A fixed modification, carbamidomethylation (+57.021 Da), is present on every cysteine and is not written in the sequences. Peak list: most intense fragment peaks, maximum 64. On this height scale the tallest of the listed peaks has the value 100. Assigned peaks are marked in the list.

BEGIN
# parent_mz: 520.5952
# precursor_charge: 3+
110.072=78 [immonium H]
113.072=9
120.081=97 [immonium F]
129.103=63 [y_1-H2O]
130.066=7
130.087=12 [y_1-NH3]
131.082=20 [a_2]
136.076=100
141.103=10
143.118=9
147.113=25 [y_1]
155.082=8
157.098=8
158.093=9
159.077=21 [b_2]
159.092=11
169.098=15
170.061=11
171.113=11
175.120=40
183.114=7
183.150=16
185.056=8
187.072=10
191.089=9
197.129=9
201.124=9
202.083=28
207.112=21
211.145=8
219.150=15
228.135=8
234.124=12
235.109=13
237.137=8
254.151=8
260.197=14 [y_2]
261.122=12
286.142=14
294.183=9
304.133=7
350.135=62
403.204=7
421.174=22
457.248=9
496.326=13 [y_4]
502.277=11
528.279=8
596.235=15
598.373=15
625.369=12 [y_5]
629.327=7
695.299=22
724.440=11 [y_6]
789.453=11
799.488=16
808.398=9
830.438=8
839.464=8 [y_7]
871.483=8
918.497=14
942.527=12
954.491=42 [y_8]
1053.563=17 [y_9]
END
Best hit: ASSNFVDDVEHVLK
Estimated probability: 99%
PTMs: none
Precursor mass error: +0.7 ppm
Share of listed intensity explained: 37%
Bond coverage: 9 of 13
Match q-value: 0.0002
From protein: Alanine dehydrogenase (SRIMR7_20510, A0ABY3Z3Y4)
Protein positions: 252-265
Taxon: Streptomyces rimosus
Precursor neutral mass: 1558.764 Da

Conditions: The biological material was derived from Streptomyces rimosus subsp. rimosus. Sample conditions: material: cells. The protease used was trypsin. MS instrument: Q Exactive HF. Where isotope peaks gave a fragment's charge, it was converted to its singly charged m/z.